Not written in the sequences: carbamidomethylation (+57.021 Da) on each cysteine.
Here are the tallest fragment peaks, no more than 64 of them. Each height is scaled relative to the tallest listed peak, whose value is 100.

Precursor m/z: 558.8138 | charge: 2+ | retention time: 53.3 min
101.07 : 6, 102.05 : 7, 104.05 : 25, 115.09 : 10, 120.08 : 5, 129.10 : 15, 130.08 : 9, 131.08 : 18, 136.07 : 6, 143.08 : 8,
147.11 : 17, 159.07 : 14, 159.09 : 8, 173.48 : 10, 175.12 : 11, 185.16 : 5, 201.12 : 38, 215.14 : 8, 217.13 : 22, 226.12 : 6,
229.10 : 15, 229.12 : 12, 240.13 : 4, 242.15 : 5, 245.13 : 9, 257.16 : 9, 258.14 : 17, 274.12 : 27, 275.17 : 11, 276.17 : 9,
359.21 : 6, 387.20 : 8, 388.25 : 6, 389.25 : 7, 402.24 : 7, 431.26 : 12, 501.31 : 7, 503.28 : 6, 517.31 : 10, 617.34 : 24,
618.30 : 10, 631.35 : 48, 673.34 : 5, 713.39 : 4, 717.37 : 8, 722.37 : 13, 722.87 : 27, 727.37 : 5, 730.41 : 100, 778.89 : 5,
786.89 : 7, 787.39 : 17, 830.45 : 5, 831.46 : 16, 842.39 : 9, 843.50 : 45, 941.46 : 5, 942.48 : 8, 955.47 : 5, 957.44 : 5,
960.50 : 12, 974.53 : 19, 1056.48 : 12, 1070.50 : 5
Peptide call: AAMIVNQLTR 0.99
Modifications: none; Theoretical neutral mass: 1115.6121 Da; Explained intensity: 40%; Bonds covered: 8 of 9; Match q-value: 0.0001; Precursor neutral mass: 1115.613 Da; Residues whose order the peaks leave open: none
Fragment ions: 730.41 = y6; 631.35 = y5; 843.50 = y7; 274.12 = b3; 104.05 = Imm-M; 974.53 = y8; 175.12 = y1; 115.09 = a2; 517.31 = y4; 276.17 = y2; 387.20 = b4; 143.08 = b2; 389.25 = y3; 101.07 = Imm-Q; 359.21 = a4; 713.39 = y6-17
Apparently also in the isolation window: VEVERDNLVDDLQK/3 at m/z 557.96, with 147.11 = y1; 229.12 = b2; 275.17 = y2; 388.25 = y3; 503.28 = y4; 618.30 = y5; 717.37 = y6; 842.39 = b7; 955.47 = b8

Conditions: The biological material was derived from Labeo rohita. Proteins were cut into peptides with trypsin. Spectra from Orbitrap Fusion, fragmentation method HCD.